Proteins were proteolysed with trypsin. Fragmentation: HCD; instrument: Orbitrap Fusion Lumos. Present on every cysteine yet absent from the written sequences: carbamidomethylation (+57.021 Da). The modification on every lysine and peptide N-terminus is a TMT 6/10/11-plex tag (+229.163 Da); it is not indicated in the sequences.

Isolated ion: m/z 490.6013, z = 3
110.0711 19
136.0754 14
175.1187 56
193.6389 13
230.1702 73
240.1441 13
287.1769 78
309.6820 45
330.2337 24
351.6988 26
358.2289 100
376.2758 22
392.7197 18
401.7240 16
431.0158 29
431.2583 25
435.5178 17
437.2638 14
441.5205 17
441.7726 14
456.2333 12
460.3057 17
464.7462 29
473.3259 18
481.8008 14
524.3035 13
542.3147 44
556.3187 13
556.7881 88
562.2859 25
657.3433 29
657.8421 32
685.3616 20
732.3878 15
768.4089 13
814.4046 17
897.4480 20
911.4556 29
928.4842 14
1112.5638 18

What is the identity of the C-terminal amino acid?
Arginine [R].

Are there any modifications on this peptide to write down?
No modification to report.

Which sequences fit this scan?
{"QPSPEEIRER": "secure"}

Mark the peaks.
y1: 175.1187
whole tag: 230.1702
y4++: 287.1769
a1: 330.2337
y5++: 351.6988
b1: 358.2289
y7-NH3++: 456.2333
y7++: 464.7462
b3-H2O: 524.3035
b3: 542.3147
y4-NH3: 556.3187
y9++: 556.7881
y5-NH3: 685.3616
b5: 768.4089
y6-NH3: 814.4046
b6: 897.4480
y7-NH3: 911.4556
y7: 928.4842
y9: 1112.5638

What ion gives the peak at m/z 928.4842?
mz=928.4842; ion=y7; description=the last 7 residues (PEEIRER), charge 1+

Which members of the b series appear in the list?
b1, b3, b5 and b6.

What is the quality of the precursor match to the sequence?
Computed m/z 490.6018, giving -1.1 ppm error.